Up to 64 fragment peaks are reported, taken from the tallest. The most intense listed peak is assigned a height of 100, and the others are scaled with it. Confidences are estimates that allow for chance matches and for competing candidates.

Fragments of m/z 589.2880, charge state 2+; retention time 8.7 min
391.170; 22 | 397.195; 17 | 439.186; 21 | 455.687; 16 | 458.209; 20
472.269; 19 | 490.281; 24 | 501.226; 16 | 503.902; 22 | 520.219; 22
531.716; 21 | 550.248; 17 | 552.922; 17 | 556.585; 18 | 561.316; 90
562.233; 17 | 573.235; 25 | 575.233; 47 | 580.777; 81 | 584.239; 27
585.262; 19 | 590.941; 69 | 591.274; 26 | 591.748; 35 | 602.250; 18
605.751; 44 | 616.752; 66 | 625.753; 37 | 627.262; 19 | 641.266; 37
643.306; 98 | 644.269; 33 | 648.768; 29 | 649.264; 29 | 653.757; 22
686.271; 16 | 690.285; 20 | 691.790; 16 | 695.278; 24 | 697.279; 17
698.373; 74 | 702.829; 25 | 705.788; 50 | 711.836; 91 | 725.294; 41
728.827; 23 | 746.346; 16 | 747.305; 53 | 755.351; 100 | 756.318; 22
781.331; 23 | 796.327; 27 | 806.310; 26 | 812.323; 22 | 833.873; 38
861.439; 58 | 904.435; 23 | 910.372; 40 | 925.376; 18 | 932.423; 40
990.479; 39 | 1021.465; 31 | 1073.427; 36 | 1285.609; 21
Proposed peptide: RPSSMLMEAR (0.40)
Measured neutral mass: 1176.561 Da
Fragment assignments: 458.209 = b8-NH3++, 580.777 = precursor-NH3++, 904.435 = a8, 932.423 = b8, 1021.465 = y9

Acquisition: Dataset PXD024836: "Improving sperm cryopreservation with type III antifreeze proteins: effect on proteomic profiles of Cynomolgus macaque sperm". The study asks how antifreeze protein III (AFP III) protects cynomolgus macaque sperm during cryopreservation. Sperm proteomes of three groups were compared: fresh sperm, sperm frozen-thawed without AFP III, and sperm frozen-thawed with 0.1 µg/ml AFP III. The sample: organism: Macaca fascicularis; material: sperm. The peptides come from proteins digested with trypsin. Instrument = timsTOF Pro.